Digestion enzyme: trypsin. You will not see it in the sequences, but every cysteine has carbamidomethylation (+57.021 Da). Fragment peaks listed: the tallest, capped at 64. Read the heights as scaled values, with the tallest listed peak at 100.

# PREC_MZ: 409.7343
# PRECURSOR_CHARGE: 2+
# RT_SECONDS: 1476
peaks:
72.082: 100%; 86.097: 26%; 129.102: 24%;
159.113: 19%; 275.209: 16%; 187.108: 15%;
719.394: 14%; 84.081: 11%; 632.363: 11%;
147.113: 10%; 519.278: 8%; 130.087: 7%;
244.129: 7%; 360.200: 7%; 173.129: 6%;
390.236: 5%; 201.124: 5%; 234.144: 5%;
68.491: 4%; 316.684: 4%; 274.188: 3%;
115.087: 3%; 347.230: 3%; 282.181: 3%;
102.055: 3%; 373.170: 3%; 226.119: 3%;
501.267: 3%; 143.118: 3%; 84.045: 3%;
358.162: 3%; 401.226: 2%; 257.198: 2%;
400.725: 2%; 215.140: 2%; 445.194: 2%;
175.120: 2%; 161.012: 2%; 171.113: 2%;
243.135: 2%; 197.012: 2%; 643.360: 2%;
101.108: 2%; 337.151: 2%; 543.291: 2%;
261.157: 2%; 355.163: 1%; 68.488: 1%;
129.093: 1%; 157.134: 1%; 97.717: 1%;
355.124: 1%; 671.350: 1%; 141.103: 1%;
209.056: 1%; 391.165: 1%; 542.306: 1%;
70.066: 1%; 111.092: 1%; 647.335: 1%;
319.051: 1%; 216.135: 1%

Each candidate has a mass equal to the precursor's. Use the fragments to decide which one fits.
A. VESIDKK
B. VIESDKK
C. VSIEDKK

C

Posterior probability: 0.99
Peak annotations: immonium V (72.082); immonium E-H2O (84.045); immonium K-NH3 (84.081); immonium L/I (86.097); immonium K (101.108); immonium E (102.055); y1-H2O+ (129.102); y1-NH3+ (130.087); y1+ (147.113); a2+ (159.113); int. SI-CO (173.129); b2+ (187.108); int. SI (201.124); int. IE-CO (215.140); int. DK-CO (216.135); int. IE (243.135); int. DK (244.129); y2-H2O+ (257.198); y2+ (275.209); b3-H2O+ (282.181); y5++ (316.684); int. EDK-H2O (355.163); int. IED (358.162); y6++ (360.200); int. EDK (373.170); y3+ (390.236); prec-H2O++ (400.725); prec-NH3++ (401.226); int. SIED (445.194); y4-H2O+ (501.267); y4+ (519.278); y5+ (632.363); y6+ (719.394)